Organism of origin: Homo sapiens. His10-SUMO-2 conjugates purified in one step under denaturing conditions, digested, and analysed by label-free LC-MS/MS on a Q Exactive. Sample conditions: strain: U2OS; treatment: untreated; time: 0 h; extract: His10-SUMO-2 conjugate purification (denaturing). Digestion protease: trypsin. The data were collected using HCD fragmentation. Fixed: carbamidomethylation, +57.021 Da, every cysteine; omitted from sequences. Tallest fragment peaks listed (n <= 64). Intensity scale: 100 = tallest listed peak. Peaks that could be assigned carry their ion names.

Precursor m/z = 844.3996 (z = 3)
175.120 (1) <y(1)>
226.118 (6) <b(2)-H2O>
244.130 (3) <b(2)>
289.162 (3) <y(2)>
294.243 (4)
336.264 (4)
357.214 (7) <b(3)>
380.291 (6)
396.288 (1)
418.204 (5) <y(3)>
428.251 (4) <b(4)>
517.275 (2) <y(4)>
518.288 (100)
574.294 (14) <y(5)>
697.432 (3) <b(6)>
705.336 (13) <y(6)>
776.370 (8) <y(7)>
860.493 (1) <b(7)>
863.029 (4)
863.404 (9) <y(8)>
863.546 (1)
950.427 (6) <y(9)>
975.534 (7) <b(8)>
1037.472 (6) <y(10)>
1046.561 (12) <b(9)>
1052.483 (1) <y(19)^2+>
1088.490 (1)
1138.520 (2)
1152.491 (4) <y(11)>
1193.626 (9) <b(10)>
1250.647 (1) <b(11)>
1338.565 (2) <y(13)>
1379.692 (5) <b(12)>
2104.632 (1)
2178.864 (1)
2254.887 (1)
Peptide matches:
* [Carbamyl]-TVLAIRYDAFGEDSSSAMGVENR (99%)
Calculated monoisotopic mass: 2530.1758 Da
Mass error: +0.5 ppm
Matched intensity: 51%
Protein: Nucleolar protein 58 (NOP58, Q9Y2X3)
Observed mass: 2530.177 Da